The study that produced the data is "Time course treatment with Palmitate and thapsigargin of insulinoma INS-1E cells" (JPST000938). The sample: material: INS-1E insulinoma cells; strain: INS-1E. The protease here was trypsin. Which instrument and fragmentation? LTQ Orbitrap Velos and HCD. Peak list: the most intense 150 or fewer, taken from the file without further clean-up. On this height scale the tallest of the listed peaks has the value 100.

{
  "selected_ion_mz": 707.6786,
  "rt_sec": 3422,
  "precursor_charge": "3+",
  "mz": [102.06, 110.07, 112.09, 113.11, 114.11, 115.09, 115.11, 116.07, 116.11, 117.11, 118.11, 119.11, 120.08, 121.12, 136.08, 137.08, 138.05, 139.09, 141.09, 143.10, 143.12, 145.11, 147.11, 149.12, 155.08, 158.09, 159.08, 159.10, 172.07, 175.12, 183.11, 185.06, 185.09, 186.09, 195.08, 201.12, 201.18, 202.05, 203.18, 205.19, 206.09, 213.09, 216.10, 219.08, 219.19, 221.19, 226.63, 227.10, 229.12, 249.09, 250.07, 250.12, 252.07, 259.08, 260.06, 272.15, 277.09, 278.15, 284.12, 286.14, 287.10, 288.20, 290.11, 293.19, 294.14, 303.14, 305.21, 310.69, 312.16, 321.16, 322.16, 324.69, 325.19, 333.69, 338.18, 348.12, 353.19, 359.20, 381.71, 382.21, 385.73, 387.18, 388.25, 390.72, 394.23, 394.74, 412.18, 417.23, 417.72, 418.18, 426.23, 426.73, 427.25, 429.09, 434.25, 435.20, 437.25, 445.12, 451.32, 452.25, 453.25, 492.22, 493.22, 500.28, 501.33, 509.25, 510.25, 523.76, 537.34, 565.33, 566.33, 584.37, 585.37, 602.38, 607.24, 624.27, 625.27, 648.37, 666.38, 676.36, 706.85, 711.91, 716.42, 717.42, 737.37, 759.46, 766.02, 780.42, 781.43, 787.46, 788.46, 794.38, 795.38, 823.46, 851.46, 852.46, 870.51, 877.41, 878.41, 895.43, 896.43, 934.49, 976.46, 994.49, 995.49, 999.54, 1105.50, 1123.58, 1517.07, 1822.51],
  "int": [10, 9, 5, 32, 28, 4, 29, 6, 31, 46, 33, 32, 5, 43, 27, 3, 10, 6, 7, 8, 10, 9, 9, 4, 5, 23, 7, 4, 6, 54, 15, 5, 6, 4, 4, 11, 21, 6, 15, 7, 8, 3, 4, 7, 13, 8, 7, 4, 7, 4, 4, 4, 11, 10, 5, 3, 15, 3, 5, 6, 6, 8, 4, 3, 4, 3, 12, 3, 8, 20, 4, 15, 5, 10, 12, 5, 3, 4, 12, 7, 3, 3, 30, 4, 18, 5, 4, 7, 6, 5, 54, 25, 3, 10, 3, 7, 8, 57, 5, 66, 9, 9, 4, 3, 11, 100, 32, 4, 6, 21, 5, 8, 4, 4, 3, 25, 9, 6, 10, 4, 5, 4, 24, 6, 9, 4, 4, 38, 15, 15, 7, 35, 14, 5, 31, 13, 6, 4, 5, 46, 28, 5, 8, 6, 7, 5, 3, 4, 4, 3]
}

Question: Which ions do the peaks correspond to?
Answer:
175.12: y1 +R
338.18: y2 +Y
509.25: y4 +GN
624.27: y5 +D
737.37: y6 +L
794.38: y7 +G
895.43: y8 +T
994.49: y9 +V
452.25: b1 +(+304.21)-M(+15.99)
565.33: b2 +L
666.38: b3 +T
780.42: b4 +N
851.46: b5 +A
158.09: y1-NH3
321.16: y2-NH3
435.20: y3-NH3
492.22: y4-NH3
607.24: y5-NH3
877.41: y8-H2O
878.41: y8-NH3
501.33: b2-CH4SO
602.38: b3-CH4SO
648.37: b3-H2O
716.42: b4-CH4SO
787.46: b5-CH4SO
934.49: b6-CH4SO
537.34: a2
823.46: a5
159.08: int(TG)
172.07: int(GN)
183.11: int(VT-H2O)
186.09: int(NA)
201.12: int(VT)
216.10: int(TN)
219.08: int(AM(+15.99))
229.12: int(EV)
249.09: int(M(+15.99)E-CO)
259.08: int(M(+15.99)E-H2O)
277.09: int(M(+15.99)E)
286.14: int(GLD)
287.10: int(DGN)
348.12: int(AM(+15.99)E)
387.18: int(EVTG)
102.06: imm(E)
112.09: imm(R-NH3)
136.08: imm(Y)
305.21: whole tag
113.11: reporter
114.11: reporter
115.11: reporter
116.11: reporter
117.11: reporter
118.11: reporter
119.11: reporter
121.12: reporter
137.08: imm(Y) M+1
322.16: y2-NH3 M+1
453.25: b1 M+1
493.22: y4-NH3 M+1
510.25: y4 M+1
566.33: b2 M+1
625.27: y5 M+1
717.42: b4-CH4SO M+1
781.43: b4 M+1
788.46: b5-CH4SO M+1
795.38: y7 M+1
852.46: b5 M+1
896.43: y8 M+1
995.49: y9 M+1

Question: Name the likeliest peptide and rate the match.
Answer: (+304.21)-M(+15.99)LTNAM(+15.99)EVTGLDGNYR
Certainty: secure, 99%

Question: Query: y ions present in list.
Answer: y1, y2, y4, y5, y6, y7, y8 and y9.

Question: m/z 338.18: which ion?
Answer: m/z 338.18 corresponds to y2, i.e. the last 2 residues (YR), charge 1+.